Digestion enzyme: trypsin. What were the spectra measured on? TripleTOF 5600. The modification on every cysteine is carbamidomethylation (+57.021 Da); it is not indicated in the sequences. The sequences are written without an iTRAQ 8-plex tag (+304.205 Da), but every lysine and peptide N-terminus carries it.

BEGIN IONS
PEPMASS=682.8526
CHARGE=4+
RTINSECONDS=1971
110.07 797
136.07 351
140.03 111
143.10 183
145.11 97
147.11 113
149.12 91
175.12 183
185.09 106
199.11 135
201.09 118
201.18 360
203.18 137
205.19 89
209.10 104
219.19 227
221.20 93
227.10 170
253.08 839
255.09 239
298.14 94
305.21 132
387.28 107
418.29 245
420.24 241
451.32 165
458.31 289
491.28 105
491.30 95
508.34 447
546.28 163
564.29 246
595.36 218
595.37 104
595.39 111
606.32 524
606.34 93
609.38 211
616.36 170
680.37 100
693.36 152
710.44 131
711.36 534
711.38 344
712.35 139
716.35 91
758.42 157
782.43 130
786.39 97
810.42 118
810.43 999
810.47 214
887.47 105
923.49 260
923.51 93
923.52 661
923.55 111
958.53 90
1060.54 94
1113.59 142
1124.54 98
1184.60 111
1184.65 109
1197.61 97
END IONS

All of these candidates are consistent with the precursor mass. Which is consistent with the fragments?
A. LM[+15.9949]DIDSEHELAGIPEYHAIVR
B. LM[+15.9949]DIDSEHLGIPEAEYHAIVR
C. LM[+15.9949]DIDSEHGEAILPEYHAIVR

(B)
b and y ion matches: 9 for A, 11 for B and 9 for C.

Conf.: 99%
What each peak is:
| m/z | ion |
|---|---|
| 110.07 | imm H |
| 136.07 | imm Y |
| 458.31 | y4 |
| 418.29 | b1 |
| 175.12 | y1 |
| 616.36 | b3-64 |
| 758.42 | y6 |
| 305.21 | intact tag |
| 1184.60 | y10 |
| 387.28 | y3 |
| 887.47 | y7 |
| 595.37 | y5 |
| 680.37 | b3 |
| 1124.54 | b7 |
| 298.14 | PEA internal |
| 1060.54 | b7-64 |
| 716.35 | b10^2 |
Likely interfering peptide: DGSFVLIAETTTGK/3 at m/z 683.05, with y1 451.32, y2 508.34, b3 564.29, b4 711.36, b5 810.42, b6 923.51